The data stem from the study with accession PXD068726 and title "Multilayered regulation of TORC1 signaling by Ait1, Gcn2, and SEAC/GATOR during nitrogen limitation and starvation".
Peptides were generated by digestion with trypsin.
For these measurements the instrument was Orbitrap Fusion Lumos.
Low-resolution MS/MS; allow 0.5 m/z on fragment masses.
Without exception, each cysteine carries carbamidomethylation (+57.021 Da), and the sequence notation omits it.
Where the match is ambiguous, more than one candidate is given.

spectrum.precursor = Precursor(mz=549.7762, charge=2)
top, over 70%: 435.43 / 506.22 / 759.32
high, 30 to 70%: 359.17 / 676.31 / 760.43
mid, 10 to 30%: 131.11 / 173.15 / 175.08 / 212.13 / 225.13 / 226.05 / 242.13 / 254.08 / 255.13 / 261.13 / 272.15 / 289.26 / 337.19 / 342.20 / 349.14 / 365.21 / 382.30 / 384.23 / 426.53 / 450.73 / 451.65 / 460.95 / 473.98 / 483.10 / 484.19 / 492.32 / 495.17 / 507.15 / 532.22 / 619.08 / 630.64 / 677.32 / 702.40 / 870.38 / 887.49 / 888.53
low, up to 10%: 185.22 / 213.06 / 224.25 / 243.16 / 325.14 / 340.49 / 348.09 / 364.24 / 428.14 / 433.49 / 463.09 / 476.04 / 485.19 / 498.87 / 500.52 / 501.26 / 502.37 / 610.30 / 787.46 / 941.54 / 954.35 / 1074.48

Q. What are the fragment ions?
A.
175.08 → y1 +R
272.15 → y2 +P
359.17 → y3 +S
506.22 → y4 +F
676.31 → y6 +GL
242.13 → b2 +IQ
759.32 → y7-H3PO4
887.49 → y8-H3PO4
225.13 → b2-NH3
325.14 → b3-H3PO4
463.09 → b4-NH3
495.17 → b5-H3PO4
507.15 → y4+i
760.43 → y7-H3PO4+i
888.53 → y8-H3PO4+i

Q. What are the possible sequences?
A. IQT(ph)GLFSPR (0.99)

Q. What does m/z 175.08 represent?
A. It is y1 at m/z 175.08: the last residue (R), charge 1+.

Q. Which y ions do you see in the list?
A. y1, y2, y3, y4 and y6.

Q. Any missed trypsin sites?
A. No, none.